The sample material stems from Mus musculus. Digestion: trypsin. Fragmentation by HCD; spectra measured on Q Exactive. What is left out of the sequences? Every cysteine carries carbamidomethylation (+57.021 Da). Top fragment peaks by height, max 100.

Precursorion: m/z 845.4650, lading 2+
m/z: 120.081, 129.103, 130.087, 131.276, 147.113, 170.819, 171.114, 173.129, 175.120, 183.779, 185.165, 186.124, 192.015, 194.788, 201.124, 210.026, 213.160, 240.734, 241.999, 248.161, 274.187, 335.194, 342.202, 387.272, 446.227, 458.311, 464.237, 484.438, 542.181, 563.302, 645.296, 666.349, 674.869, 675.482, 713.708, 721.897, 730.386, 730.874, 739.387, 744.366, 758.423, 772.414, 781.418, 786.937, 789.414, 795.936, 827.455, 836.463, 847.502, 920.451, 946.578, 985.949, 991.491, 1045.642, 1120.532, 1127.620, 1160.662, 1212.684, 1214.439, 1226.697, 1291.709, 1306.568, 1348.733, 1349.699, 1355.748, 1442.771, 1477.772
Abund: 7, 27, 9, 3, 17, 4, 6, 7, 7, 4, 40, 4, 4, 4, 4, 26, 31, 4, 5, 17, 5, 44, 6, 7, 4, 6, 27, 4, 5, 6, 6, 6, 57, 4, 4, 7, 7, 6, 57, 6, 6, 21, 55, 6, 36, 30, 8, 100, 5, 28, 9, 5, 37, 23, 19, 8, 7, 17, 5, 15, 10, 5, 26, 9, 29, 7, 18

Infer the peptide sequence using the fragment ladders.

The precursor is at m/z 845.4650, its charge is 2+, and its neutral mass is 1688.915 Da.

y series, reading in from the C-terminus, initial value water plus a proton (19.018):
y1 147.113: +128.095 = K
y2 248.161: +101.048 = T
y3 335.194: +87.033 = S
y4 464.237: +129.043 = E
y5 563.302: +99.065 = V
y7 847.502: +284.200 = a gap that may be K + R (this step gives no order)
y8 946.578: +99.076 = V
y9 1045.642: +99.064 = V
y10 1160.662: +115.020 = D
y11 1291.709: +131.047 = M
y12 1348.733: +57.024 = G
y13 1477.772: +129.039 = E
Last y ion to MH+: 212.15 = a gap that may be L/I + V (this step gives no order)

The b series goes from the N-terminus, and its starting value is a proton (1.007):
b2 213.160: +212.153 = a gap that may be L/I + V (this step gives no order)
b3 342.202: +129.042 = E
b? 645.296: +303.094 = an unread stretch
b? 744.366: +99.070 = V
b? 1127.620: +383.254 = an unread stretch
b? 1226.697: +99.077 = V
b? 1355.748: +129.051 = E
b? 1442.771: +87.023 = S
Beyond the last b ion, up to the whole peptide (MH+, less water): 229.14 = a gap that may be K + T (this step gives no order)

What the steps support is [212.153]EGMDVV[284.200]VESTK; they leave the rest open.

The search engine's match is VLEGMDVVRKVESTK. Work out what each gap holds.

- VL: calculated 212.152, observed 212.153
- RK: calculated 284.196, observed 284.200
The peptide's calculated mass is 1688.913 Da.

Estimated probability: 0.99
Peaks accounted for: y1-H2O+ (129.103), y1-NH3+ (130.087), y1+ (147.113), a2+ (185.165), b2+ (213.160), y2+ (248.161), y3+ (335.194), b3+ (342.202), y4-H2O+ (446.227), y4+ (464.237), y5+ (563.302), b6+ (645.296), y12-NH3++ (666.349), y12++ (674.869), b13++ (721.897), y13-H2O++ (730.386), y13-NH3++ (730.874), y13++ (739.387), b7+ (744.366), b14++ (772.414), y14-H2O++ (786.937), y14++ (795.936), precursor-H2O++ (836.463), y7+ (847.502), y8+ (946.578), y9+ (1045.642), b10+ (1127.620), y10+ (1160.662), b11+ (1226.697), y11+ (1291.709), y12+ (1348.733), b12+ (1355.748), b13+ (1442.771), y13+ (1477.772)